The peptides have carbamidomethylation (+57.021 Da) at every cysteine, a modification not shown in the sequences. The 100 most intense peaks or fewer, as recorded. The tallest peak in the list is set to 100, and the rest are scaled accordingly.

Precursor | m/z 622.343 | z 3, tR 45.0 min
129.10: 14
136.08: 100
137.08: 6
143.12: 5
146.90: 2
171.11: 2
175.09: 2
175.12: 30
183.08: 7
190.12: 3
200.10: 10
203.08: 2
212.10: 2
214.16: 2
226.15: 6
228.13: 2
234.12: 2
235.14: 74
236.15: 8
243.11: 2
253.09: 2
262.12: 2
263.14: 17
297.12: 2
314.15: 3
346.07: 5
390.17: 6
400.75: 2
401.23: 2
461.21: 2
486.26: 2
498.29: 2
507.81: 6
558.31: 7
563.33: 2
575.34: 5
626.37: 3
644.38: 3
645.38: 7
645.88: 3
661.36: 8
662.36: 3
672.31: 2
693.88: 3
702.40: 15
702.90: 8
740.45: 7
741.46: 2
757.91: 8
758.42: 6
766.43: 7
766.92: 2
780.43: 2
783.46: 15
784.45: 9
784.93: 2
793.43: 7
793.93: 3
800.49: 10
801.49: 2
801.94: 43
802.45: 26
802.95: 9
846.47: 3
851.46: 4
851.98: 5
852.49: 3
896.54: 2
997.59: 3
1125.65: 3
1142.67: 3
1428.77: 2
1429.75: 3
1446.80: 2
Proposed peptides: {"YVAQNFQTLPKPFRR": 0.99}
Mods: none
Elemental formula: C87H133N25O21
Share of listed intensity explained: 80%
Backbone bonds with an ion: 8 of 14
Protein match: Histidine--tRNA ligase (hisS, N0B5Y4)
Residues: 113-127
Neutral mass: 1864.007 Da
Ion assignments:
imm. Y 136.08
imm. Y isotope 137.08
int. VA-CO 143.12
int. VA 171.11
y1 175.12
int. AQ 200.10
int. PK 226.15
int. NF-CO 234.12
a2 235.14
a2 isotope 236.15
int. QN 243.11
int. NF 262.12
b2 263.14
int. AQN 314.15
int. QNF 390.17
y6²⁺ 400.75
int. PFR 401.23
int. AQNF 461.21
y8²⁺ 507.81
y4-NH3 558.31
y9-NH3²⁺ 563.33
y4 575.34
y10²⁺ 645.38
y10²⁺ isotope 645.88
y11-NH3²⁺ 693.88
y11²⁺ 702.40
y11²⁺ isotope 702.90
y12-NH3²⁺ 757.91
y12²⁺ 766.43
y12²⁺ isotope 766.92
y6-NH3 783.46
y13-NH3²⁺ 793.43
y13-NH3²⁺ isotope 793.93
y6 800.49
y6 isotope 801.49
y13²⁺ 801.94
y13²⁺ isotope 802.45
y13²⁺ 2nd isotope 802.95
y7-NH3 896.54
y8-NH3 997.59
y9-NH3 1125.65

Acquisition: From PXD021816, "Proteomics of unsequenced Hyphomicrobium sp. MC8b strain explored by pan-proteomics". The sample originates from Hyphomicrobium sp. MC8b. Conditions of this sample: strain: MC8b; material: cells; medium: mineral minimal medium; time: exponential phase; genome: PRJEB40967. Digestion of the proteins employed trypsin. Which instrument? Q Exactive HF.